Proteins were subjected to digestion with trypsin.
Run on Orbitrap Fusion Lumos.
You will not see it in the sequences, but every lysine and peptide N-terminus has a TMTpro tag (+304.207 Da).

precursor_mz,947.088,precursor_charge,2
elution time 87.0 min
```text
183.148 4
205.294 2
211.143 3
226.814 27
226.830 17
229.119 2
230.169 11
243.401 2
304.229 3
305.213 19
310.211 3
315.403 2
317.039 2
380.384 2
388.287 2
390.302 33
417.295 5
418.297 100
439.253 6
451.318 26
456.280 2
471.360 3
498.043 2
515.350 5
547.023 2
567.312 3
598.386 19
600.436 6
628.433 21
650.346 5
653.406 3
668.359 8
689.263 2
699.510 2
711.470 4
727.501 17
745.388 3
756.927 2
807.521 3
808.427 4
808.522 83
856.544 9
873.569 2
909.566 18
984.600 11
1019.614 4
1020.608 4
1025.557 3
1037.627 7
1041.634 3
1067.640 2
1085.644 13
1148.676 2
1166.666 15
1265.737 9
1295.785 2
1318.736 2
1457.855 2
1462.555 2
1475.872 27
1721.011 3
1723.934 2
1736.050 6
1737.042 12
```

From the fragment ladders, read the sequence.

The precursor m/z of 947.088 at charge 2+ translates to a neutral mass of 1892.161 Da.

From the C-terminus, the y series, with water plus one proton (19.018) as its origin:
y1 451.318: +432.300 = K(+304.21)
y2 598.386: +147.068 = F
y3 711.470: +113.084 = L/I
y4 808.522: +97.052 = P
y5 909.566: +101.044 = T
y6 1037.627: +128.061 = Q
y7 1166.666: +129.039 = E
y8 1265.737: +99.071 = V
y10 1475.872: +210.135 = a mass that would fit L/I + P
Beyond the last y ion, up to the whole peptide (MH+): 417.30 = L/I with the terminal +304.21

The b ions, taken from the N-terminus, build up from a proton (1.007):
b1 418.297: +417.290 = L/I with the terminal +304.21
b2 515.350: +97.053 = P
b3 628.433: +113.083 = L/I
b4 727.501: +99.068 = V
b5 856.544: +129.043 = E
b6 984.600: +128.056 = Q
b7 1085.644: +101.044 = T
b9 1295.785: +210.141 = a mass that would fit L/I + P
Interval from the last b ion to the full peptide (MH+ less H2O): 579.37 = a mass that would fit F + K(+304.21)

For the matched peptide, LPIVEQTPLFK, the calculated mass is 1892.163 Da. The ladders do not distinguish L from I.

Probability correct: 99%
Interpreted peaks: b1 = 418.30; y4 = 808.52; a1 = 390.30; y10 = 1475.87; y1 = 451.32; b3 = 628.43; whole tag = 305.21; y2 = 598.39; y5 = 909.57; b4 = 727.50; y7 = 1166.67; b7 = 1085.64; b6 = 984.60; y8 = 1265.74; b5 = 856.54; internal-PIVEQT = 668.36; y6 = 1037.63; internal-PIVE = 439.25; a3 = 600.44; b2 = 515.35; y6-NH3 = 1020.61; y6-H2O = 1019.61; y3 = 711.47; internal-PI-CO = 183.15; internal-PIV = 310.21; internal-PI = 211.14; internal-PIVEQ = 567.31; b7-H2O = 1067.64; y10-H2O = 1457.86; b9 = 1295.79; a4 = 699.51; internal-VE = 229.12